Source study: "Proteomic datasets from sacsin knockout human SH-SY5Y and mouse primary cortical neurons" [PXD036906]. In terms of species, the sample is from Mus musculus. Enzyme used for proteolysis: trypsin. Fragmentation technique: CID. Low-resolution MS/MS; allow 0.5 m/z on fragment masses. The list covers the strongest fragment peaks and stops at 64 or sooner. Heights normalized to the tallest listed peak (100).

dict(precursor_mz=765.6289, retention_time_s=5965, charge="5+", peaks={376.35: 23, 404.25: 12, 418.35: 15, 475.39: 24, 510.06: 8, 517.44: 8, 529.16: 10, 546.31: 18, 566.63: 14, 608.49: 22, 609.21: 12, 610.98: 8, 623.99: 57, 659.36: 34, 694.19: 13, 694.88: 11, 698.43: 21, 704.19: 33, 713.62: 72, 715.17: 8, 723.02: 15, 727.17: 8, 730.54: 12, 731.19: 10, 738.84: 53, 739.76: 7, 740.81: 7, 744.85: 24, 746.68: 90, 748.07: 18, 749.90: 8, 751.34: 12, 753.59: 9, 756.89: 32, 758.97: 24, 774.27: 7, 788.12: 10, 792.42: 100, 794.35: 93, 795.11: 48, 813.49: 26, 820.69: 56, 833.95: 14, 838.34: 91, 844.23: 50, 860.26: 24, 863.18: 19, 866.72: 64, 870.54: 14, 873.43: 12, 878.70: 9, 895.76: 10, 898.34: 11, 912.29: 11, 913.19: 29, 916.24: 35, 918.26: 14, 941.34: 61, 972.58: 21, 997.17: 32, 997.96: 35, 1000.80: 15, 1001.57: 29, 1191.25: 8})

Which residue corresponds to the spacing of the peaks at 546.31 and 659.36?
The gap is 113.05, which matches leucine or isoleucine (L/I), residue mass 113.08.

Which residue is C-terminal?
It is lysine (K).

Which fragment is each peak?
y(1) = 376.35, b(3)²⁺ = 418.35, y(2) = 475.39, b(5)²⁺ = 517.44, y(3) = 546.31, y(9)²⁺ = 608.49, b(7)²⁺ = 623.99, y(4) = 659.36, b(16)³⁺ = 713.62, b(9)²⁺ = 723.02, b(17)³⁺ = 746.68, y(12)²⁺ = 758.97, y(5) = 774.27, y(21)³⁺ or y(13)²⁺ = 794.35, y(14)²⁺ = 844.23, y(23)³⁺ = 860.26, b(12)²⁺ = 866.72, y(6) = 873.43, y(24)³⁺ = 898.34, b(13)²⁺ = 916.24, y(16)²⁺ = 941.34, b(14)²⁺ = 972.58, y(17)²⁺ = 997.96, b(15)²⁺ = 1001.57

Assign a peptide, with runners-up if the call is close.
[TMT6plex]-K[TMT6plex]TFPTVNPTTGEVIGHVAEGDRADVDLAVK[TMT6plex], 99%

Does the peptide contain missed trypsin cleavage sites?
Cleavage was missed after K1 and R22, for a total of 2.

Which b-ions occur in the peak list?
b3, b5, b7, b9, b12, b13, b14, b15, b16 and b17.